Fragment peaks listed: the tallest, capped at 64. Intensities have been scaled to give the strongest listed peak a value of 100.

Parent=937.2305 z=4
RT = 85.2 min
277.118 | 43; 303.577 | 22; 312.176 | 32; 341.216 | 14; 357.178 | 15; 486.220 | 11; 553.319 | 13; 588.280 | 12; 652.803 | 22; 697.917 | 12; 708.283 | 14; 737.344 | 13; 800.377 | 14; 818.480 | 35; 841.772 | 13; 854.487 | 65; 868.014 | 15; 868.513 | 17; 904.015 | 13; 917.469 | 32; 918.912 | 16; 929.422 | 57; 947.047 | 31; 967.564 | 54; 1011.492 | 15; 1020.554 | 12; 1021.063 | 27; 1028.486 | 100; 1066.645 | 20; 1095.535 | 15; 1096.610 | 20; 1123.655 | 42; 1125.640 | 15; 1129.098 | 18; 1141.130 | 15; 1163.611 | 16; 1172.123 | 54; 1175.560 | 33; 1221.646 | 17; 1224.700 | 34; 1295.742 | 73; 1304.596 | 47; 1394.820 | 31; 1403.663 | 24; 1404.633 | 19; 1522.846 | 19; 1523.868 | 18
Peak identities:
- 312.176: y2 +HR
- 553.319: y4 +QI
- 854.487: y7 +STL
- 967.564: y8 +I
- 1066.645: y9 +V
- 1123.655: y10 +G
- 1224.700: y11 +T
- 1295.742: y12 +A
- 1394.820: y13 +V
- 697.917: y13^2
- 1522.846: y14 +Q
- 818.480: y15^2 +L
- 868.014: y16^2 +V
- 947.047: y18^2 +SA
- 1020.554: y19^2 +M[Oxidation]
- 1172.123: y22^2 +SDT
- 1221.646: y23^2 +V
- 357.178: b3 +DLQ
- 486.220: b4 +E
- 929.422: b8
- 1028.486: b9 +V
- 1175.560: b10 +F
- 588.280: b10^2
- 1304.596: b11 +E
- 652.803: b11^2
- 1403.663: b12 +V
- 1163.611: y22-NH3^2
- 737.344: b13-NH3^2
- 277.118: FE internal
- 341.216: VLQ internal
- 868.513: y16^2 M+1
- 1021.063: y19^2 M+1
Suggested sequence: DLQEDKEAVFEVSDTM[Oxidation]SAVLQVATGVISTLQIHR
Confidence: very high
Modified residues: oxidation on M16
Precursor error: +1.3 ppm
Bond coverage: 21 of 33
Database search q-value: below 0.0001
Source protein: Argininosuccinate lyase (ASL, Q3SZJ0)
Taxon: Bos taurus
Stretches of unproven order: D1-Q3, D5-A8, S13-T15, S17-A18, S28-L30, Q31-I32, H33-R34

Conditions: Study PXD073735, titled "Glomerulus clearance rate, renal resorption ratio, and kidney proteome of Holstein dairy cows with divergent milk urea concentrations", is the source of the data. The sample was sourced from Bos taurus. Recorded for this sample: strain: German Holstein; material: kidney cortex and medulla; medium: total mixed ration, 15% crude protein. Digestion protease: trypsin. Measured on Q Exactive HF.